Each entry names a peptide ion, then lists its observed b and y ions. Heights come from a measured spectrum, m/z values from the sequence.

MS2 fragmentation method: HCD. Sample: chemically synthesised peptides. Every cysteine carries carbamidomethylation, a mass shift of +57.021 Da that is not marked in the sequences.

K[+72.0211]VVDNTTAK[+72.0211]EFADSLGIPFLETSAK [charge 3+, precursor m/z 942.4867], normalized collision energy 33
147.113 4 y1
218.150 3 y2
300.192 14 b2
305.182 5 y3
399.260 10 b3
406.230 15 y4
446.742 7 y8++
514.287 4 b4
535.272 11 y5
551.293 10 b9++
615.814 8 b10++
628.330 4 b5
648.356 10 y6
689.348 2 b11++
724.867 1 b12++
729.378 7 b6
795.425 5 y7
825.896 3 b14++
830.425 4 b7
892.477 100 y8
901.463 12 b8
1005.562 10 y9
1062.583 52 y10
1101.579 7 b9
1175.667 7 y11
1230.621 14 b10
1262.699 6 y12
1377.726 8 y13
1448.727 4 b12
1448.763 4 y14
1595.832 2 y15

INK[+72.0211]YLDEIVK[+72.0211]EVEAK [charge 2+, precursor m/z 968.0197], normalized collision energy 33
147.113 9 y1
218.150 17 y2
228.134 14 b2
347.193 14 y3
428.250 100 b3
446.261 22 y4
575.304 22 y5
591.314 10 b4
775.420 38 y6
874.488 34 y7
948.467 4 b7
987.572 20 y8
1061.551 4 b8
1116.615 21 y9
1160.620 2 b9
1231.642 42 y10
1344.726 49 y11
1489.778 3 b11
1507.789 27 y12
1707.905 7 y13

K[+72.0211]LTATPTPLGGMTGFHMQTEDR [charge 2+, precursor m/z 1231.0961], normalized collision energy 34
175.119 43 y1
290.146 16 y2
314.207 69 b2
415.255 62 b3
419.188 10 y3
486.292 12 b4
520.236 19 y4
587.340 12 b5
648.295 20 y5
779.335 35 y6
838.880 74 y15++
889.403 13 y16++
916.394 30 y7
937.930 21 y17++
1063.463 12 y8
1120.484 26 y9
1221.532 32 y10
1409.594 12 y12
1466.615 52 y13
1579.699 13 y14
1676.752 86 y15
1874.852 100 y17

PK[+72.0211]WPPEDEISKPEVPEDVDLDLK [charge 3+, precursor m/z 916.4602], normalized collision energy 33
147.113 26 y1
149.592 79 b2++
260.197 36 y2
298.176 100 b2
375.224 6 y3
484.255 51 b3
488.308 12 y4
581.308 6 b4
603.335 6 y5
702.403 11 y6
817.430 11 y7
1043.526 39 y9
1051.473 11 b8
1132.563 18 y20++
1142.594 7 y10
1368.689 32 y12

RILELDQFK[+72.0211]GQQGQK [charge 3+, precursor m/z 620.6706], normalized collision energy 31
147.113 51 y1
256.663 1 b4++
275.171 3 y2
313.205 4 b5++
323.169 2 y6++
332.193 21 y3
370.719 8 b6++
383.277 13 b3
423.227 13 y7++
434.748 2 b7++
460.251 12 y4
496.762 5 y8++
508.282 4 b8++
512.319 33 b4
588.310 11 y5
625.403 22 b5
636.851 2 b10++
645.331 100 y6
700.880 1 b11++
740.430 51 b6
764.910 2 b12++
793.420 2 b13++
845.448 37 y7
852.452 1 y14++
857.450 1 b14++
868.489 39 b7
992.516 15 y8
1015.557 21 b8
1120.575 1 y9
1215.673 4 b9
1272.695 1 b10
1400.753 1 b11